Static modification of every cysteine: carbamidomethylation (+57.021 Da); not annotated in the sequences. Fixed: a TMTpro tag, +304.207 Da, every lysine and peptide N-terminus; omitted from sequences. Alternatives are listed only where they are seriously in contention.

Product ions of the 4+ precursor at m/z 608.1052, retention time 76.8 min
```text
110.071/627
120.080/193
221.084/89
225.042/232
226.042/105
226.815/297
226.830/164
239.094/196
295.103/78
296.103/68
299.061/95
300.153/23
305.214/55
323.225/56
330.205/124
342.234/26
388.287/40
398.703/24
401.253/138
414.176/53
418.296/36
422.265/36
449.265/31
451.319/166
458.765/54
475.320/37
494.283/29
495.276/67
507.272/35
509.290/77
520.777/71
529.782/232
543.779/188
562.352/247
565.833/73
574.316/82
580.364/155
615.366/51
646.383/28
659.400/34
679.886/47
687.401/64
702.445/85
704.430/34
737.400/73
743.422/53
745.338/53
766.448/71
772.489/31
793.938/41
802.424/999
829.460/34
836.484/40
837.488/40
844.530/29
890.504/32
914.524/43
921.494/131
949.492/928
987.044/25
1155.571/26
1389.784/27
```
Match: GSLPIALDEVITDGHKR
Probability: 99%
Mods: only the fixed ones; Calculated mass: 2428.3935 Da; Precursor mass error: -0.7 ppm; Bond coverage: 12 of 16; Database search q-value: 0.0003; Neutral mass: 2428.392 Da; Residues whose order the peaks leave open: G1-S2, G14-R17
Ions assigned:
mz,ion
110.071,imm(H)
300.153,int. ALD
305.214,tag ion
401.253,y4 2+
449.265,b2
458.765,y5 2+
509.290,y6 2+
562.352,b3
565.833,y7 2+
615.366,y8 2+
659.400,b4
679.886,y9 2+
737.400,y10 2+
772.489,b5
793.938,y11 2+
829.460,y12 2+

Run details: Proteolytic enzyme: trypsin. What were the spectra measured on? Orbitrap Fusion Lumos.